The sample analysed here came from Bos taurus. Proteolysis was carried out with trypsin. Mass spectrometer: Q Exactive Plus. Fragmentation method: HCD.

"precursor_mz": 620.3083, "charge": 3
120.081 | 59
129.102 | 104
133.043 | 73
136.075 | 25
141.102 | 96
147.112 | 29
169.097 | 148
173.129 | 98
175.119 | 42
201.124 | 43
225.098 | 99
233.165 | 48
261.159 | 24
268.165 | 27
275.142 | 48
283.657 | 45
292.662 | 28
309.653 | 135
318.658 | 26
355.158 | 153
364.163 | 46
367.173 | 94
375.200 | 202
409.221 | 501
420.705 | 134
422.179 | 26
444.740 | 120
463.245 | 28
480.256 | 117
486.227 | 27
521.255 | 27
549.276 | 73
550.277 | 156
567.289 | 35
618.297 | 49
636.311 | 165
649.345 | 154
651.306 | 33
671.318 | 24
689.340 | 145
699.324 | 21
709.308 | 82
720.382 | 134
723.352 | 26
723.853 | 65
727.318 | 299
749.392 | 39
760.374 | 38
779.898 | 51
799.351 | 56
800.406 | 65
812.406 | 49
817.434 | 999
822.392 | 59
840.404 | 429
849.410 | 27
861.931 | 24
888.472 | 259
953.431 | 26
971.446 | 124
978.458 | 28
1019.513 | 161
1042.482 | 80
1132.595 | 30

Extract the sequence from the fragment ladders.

The 3+ precursor ion, m/z 620.3083, has neutral mass 1857.903 Da.

In the y series, reading runs from the C-terminus and begins at water plus a proton (19.018):
y1 147.112: +128.094 = K
y3 463.245: +316.133 = maybe C(+57.02) + R; order not shown
y4 550.277: +87.032 = S
y5 649.345: +99.068 = V
y6 720.382: +71.037 = A
y7 817.434: +97.052 = P
y8 888.472: +71.038 = A
y9 1019.513: +131.041 = M
y10 1132.595: +113.082 = L/I
What is left from the last y ion to MH+: 726.32 = unidentified residues

b ions, from the N-terminus, starting at a proton (1.007):
b2 225.098: +224.091 = maybe H + S; order not shown
b4 367.173: +142.075 = a gap consistent with A + A
b5 480.256: +113.083 = L/I
b6 567.289: +87.033 = S
b7 727.318: +160.029 = C(+57.02)
b8 840.404: +113.086 = L/I
b9 971.446: +131.042 = M
b10 1042.482: +71.036 = A

Combined: <224.091><142.075>LSC[+57.0215]LMAPAVS<316.133>K. These steps give only the mass of each gap. Mass does not tell L from I, so L stands for either.

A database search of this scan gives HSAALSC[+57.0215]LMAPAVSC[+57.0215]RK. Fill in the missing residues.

HS accounts for the 224.091 gap (calc. 224.091).
AA accounts for the 142.075 gap (calc. 142.074).
C[+57.0215]R accounts for the 316.133 gap (calc. 316.132).
The peptide's calculated mass is 1857.901 Da.

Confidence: high
Peaks accounted for: {"147.11": "y1", "463.25": "y3", "550.28": "y4", "649.35": "y5", "720.38": "y6", "817.43": "y7", "409.22": "y7(2+)", "888.47": "y8", "444.74": "y8(2+)", "1019.51": "y9", "1132.60": "y10", "225.10": "b2", "367.17": "b4", "480.26": "b5", "567.29": "b6", "727.32": "b7", "364.16": "b7(2+)", "840.40": "b8", "420.71": "b8(2+)", "971.45": "b9", "486.23": "b9(2+)", "1042.48": "b10", "129.10": "y1-H2O", "800.41": "y7-NH3", "549.28": "b6-H2O", "275.14": "b6-H2O(2+)", "709.31": "b7-H2O", "355.16": "b7-H2O(2+)", "822.39": "b8-H2O", "953.43": "b9-H2O", "699.32": "a7", "812.41": "a8", "141.10": "internal AP-CO", "169.10": "internal AP", "173.13": "internal LS-CO", "201.12": "internal LS", "268.17": "internal PAV", "133.04": "C(cam) immonium"}